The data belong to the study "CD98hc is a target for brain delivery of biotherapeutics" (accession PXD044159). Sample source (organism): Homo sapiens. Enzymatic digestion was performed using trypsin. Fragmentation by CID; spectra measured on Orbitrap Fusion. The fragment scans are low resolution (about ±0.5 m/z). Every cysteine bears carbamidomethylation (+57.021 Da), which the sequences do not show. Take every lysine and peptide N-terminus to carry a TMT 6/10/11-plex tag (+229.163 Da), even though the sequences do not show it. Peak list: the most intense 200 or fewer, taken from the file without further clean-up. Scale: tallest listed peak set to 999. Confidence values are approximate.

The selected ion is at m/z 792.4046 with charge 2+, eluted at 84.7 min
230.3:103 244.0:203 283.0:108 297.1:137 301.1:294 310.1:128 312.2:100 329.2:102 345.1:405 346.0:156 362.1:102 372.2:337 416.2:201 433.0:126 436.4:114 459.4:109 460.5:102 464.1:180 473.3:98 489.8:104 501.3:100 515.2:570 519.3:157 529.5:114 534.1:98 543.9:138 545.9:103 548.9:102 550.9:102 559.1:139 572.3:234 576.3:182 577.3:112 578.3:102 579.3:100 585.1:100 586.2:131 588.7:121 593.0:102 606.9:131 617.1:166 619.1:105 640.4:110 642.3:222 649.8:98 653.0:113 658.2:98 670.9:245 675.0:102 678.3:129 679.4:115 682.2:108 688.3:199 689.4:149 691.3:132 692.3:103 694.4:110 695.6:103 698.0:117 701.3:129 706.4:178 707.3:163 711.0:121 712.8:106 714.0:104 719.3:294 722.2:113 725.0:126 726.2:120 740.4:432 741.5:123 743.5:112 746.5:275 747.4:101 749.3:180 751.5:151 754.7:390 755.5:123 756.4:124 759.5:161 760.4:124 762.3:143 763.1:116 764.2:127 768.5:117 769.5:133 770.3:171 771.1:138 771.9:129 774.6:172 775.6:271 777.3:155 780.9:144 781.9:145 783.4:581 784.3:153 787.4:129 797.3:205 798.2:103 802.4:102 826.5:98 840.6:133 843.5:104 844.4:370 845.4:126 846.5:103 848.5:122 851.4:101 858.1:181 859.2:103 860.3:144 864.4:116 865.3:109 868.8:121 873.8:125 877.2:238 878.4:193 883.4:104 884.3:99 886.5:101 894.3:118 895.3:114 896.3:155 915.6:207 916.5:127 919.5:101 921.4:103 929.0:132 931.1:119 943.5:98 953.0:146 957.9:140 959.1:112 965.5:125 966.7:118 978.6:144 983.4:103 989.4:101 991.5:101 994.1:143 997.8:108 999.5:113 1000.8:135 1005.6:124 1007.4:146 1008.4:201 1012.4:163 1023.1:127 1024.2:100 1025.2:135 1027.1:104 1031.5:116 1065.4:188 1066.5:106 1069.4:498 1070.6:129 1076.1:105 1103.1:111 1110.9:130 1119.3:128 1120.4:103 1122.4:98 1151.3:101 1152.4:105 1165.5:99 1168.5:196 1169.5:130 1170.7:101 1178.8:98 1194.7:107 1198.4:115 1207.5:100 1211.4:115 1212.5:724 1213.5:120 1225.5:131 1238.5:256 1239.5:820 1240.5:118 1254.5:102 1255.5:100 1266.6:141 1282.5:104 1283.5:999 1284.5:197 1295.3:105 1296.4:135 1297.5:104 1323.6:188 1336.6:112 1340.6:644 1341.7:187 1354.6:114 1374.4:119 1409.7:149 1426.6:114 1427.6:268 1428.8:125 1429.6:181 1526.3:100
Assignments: 244.0 -> y_3; 301.1 -> y_4; 372.2 -> y_5; 416.2 -> b_2; 515.2 -> b_3; 519.3 -> y_6; 572.3 -> b_4; 576.3 -> y_7; 740.4 -> b_6; 741.5 -> b_6+i; 783.4 -> p-H2O²⁺; 797.3 -> b_7; 798.2 -> b_7+i; 844.4 -> y_10; 845.4 -> y_10+i; 894.3 -> b_8; 1008.4 -> b_9; 1012.4 -> y_12; 1065.4 -> b_10; 1066.5 -> b_10+i; 1069.4 -> y_13; 1070.6 -> y_13+i; 1168.5 -> y_14; 1169.5 -> y_14+i; 1212.5 -> b_11; 1213.5 -> b_11+i; 1283.5 -> b_12; 1284.5 -> b_12+i; 1297.5 -> y_15; 1340.6 -> b_13; 1341.7 -> b_13+i
Peptide call: GEVGPAGPNGFAGPAG [high, 99%]
Formula: C67[13C]4H107N18[15N]O22 | Theoretical neutral mass: 1582.7943 Da | Precursor error: +0.2 ppm | Protein match: Collagen alpha-2(I) chain (COL1A2, P08123) | Neutral mass: 1582.795 Da | Specificity: one end was not made by the enzyme